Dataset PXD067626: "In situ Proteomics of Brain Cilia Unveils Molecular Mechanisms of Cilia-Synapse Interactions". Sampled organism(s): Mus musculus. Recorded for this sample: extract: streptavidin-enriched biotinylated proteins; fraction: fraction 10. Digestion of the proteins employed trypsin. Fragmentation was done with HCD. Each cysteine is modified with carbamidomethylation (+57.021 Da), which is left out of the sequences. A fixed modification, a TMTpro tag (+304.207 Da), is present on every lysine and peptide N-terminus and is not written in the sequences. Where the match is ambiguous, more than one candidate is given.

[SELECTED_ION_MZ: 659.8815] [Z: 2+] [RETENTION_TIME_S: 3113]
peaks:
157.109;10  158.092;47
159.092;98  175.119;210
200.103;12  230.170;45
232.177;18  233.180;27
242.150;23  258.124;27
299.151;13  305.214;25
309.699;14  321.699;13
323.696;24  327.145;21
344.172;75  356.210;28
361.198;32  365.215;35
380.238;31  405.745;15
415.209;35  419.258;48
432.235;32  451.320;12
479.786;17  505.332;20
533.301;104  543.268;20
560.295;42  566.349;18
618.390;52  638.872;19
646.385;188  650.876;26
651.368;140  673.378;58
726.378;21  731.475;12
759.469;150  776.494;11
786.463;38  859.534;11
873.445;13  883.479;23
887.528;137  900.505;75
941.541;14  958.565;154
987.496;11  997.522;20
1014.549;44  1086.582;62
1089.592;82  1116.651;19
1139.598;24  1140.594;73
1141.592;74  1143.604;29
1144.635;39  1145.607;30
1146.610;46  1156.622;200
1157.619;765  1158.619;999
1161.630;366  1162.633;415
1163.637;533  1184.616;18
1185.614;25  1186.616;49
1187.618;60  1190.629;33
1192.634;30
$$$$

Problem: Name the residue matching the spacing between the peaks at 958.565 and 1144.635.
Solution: Gap: 186.070 | Match: tryptophan (W) | Residue mass: 186.079

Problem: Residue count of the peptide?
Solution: The peptide is 8 residues long.

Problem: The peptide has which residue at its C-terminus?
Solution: The residue is arginine (R).

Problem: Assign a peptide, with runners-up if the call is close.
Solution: NNIIQAWR - 99%

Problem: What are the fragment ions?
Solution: y1-H2O 157.109 | y1-NH3 158.092 | W immonium 159.092 | y1 175.119 | whole tag 305.214 | y2-NH3 344.172 | y2 361.198 | y3-NH3 415.209 | b1 419.258 | y3 432.235 | b2 533.301 | y4-NH3 543.268 | y4 560.295 | a3 618.390 | b3 646.385 | parent-H2O++ 650.876 | parent-NH3++ 651.368 | y5 673.378 | a4 731.475 | b4 759.469 | y6 786.463 | a5 859.534 | y7-NH3 883.479 | b5 887.528 | y7 900.505 | b6-NH3 941.541 | b6 958.565 | a7 1116.651 | b7 1144.635

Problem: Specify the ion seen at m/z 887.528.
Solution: Peak at m/z 887.528, assigned b5: the first 5 residues (NNIIQ), charge 1+.

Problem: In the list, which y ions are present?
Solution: y1, y2, y3, y4, y5, y6 and y7.

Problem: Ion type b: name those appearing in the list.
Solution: b1, b2, b3, b4, b5, b6 and b7.